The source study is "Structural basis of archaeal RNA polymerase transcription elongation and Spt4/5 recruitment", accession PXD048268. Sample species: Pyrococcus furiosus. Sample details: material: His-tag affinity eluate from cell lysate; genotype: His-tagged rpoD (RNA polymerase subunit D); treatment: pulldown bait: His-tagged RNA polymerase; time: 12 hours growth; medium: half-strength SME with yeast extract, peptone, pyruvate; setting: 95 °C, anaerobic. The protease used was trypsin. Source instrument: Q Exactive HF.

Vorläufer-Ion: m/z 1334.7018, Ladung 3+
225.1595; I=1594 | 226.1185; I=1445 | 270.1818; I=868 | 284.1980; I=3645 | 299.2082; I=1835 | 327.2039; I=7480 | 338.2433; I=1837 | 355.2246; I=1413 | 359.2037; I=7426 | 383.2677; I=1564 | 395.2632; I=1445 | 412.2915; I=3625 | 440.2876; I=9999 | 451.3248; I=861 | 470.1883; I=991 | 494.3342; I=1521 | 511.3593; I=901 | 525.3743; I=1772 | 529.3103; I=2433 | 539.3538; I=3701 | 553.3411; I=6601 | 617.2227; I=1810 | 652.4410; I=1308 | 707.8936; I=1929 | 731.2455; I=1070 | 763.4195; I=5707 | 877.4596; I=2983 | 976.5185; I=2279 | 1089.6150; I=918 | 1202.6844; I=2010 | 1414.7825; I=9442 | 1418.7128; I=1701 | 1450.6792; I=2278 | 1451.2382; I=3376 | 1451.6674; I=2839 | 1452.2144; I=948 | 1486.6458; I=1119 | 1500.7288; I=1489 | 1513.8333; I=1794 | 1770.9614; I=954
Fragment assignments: 359.2037 -> y3 | 529.3103 -> y5 | 763.4195 -> y7 | 877.4596 -> y8 | 976.5185 -> y9 | 1089.6150 -> y10 | 1202.6844 -> y11 | 1414.7825 -> y13 | 707.8936 -> y13^2+ | 1513.8333 -> y14 | 1770.9614 -> y17 | 270.1818 -> int(GVI) | 284.1980 -> int(IGL) | 327.2039 -> int(IVN) | 383.2677 -> int(VIGL) | 440.2876 -> int(LIVN) | 470.1883 -> int(PQED) | 617.2227 -> int(PQEDM(ox))
Candidate: HGQKGVIGLIVPQEDM(ox)PWTESGIVPDLIVNPHGIPSR [90%]
Modifications: oxidation on M16
Formula: C179H285N49O53S
Precursor error: +0.1 ppm
Intensity explained: 59%
Bond coverage: 10 of 36
Protein: DNA-directed RNA polymerase subunit beta (PF1564, Q8U0M3)
Species: Pyrococcus furiosus
Precursor neutral mass: 4001.084 Da